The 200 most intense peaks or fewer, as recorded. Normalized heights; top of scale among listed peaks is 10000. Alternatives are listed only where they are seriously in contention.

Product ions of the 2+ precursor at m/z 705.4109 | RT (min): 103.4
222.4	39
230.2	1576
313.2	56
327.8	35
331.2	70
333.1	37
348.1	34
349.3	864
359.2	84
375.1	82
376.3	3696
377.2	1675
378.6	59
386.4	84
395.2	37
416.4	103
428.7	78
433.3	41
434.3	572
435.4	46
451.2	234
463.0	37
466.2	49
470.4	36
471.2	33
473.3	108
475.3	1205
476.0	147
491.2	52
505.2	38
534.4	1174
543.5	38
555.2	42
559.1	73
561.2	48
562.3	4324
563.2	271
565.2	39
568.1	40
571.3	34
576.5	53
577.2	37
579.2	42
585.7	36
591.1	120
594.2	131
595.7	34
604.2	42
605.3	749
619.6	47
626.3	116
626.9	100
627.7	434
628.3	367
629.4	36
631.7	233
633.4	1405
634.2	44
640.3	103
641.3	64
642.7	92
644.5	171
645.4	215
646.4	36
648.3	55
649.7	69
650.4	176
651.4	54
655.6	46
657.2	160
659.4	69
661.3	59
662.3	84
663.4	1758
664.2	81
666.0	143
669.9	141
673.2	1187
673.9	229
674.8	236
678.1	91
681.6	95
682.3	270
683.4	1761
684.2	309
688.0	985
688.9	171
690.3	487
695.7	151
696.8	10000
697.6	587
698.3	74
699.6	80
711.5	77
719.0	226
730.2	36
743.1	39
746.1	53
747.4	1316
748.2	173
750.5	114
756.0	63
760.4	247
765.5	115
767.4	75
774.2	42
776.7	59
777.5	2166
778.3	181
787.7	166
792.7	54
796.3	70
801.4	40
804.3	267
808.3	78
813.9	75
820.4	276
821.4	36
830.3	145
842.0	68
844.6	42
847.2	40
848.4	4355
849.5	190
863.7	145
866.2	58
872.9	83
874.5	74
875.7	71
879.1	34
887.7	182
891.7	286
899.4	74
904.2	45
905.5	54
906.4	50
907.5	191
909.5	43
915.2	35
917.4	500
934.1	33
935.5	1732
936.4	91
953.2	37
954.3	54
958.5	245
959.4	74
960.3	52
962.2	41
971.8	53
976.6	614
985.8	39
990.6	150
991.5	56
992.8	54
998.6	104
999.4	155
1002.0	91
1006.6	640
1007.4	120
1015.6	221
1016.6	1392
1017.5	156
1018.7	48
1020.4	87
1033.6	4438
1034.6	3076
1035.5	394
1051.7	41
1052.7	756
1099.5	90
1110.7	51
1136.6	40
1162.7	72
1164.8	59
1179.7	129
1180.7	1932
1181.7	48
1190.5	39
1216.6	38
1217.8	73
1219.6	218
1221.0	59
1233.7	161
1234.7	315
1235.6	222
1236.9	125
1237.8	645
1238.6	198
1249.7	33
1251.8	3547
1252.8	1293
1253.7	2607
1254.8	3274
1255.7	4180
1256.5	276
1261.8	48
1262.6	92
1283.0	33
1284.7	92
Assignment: [TMT6plex]-FGQANTSVK[TMT6plex]
Match confidence: 99%
Modified residues: a TMT 6/10/11-plex tag on the N-terminus and a TMT 6/10/11-plex tag on K9; Chemical formula: C57[13C]8H106N14[15N]2O18; Calculated mass: 1408.8080 Da; Precursor error: -0.5 ppm; Matched intensity: 52%; Cleavages seen: 6 of 8; Protein: Long-chain-fatty-acid--CoA ligase 1 (Acsl1, P18163); Protein's organism: Rattus norvegicus; Termini: one end was not made by the enzyme; Order not fixed by the main ion series: Q3-A4, T6-S7
Matched peaks:
m/z 376.3: y_1
m/z 475.3: y_2
m/z 663.4: y_4
m/z 777.5: y_5
m/z 976.6: y_7
m/z 1033.6: y_8
m/z 377.2: b_1
m/z 434.3: b_2
m/z 633.4: b_4
m/z 747.4: b_5
m/z 935.5: b_7
m/z 645.4: y_4-H2O
m/z 760.4: y_5-NH3
m/z 958.5: y_7-H2O
m/z 1015.6: y_8-H2O
m/z 917.4: b_7-H2O
m/z 349.3: a_1
m/z 534.4: a_3
m/z 605.3: a_4
m/z 820.4: a_6
m/z 1006.6: a_8
m/z 562.3: b_3 or y_3
m/z 848.4: y_6 or b_6
m/z 1016.6: b_8-H2O or y_8-NH3
m/z 696.8: precursor-H2O++
m/z 435.4: b_2 M+1
m/z 634.2: b_4 M+1
m/z 646.4: y_4-H2O M+1
m/z 748.2: b_5 M+1
m/z 936.4: b_7 M+1
m/z 959.4: y_7-H2O M+1

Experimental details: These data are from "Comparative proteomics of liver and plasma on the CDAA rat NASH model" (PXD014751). The sample originates from Rattus norvegicus. Conditions of this sample: strain: Han Wistar (RjHan:WI); time: 12 weeks on diet; diet: CDAA and CSAA animals mixed in one TMT plex. Proteins were cut into peptides with trypsin. Acquired on Orbitrap Fusion Lumos with CID. Fragments were measured at unit resolution, so match them within 0.5 m/z.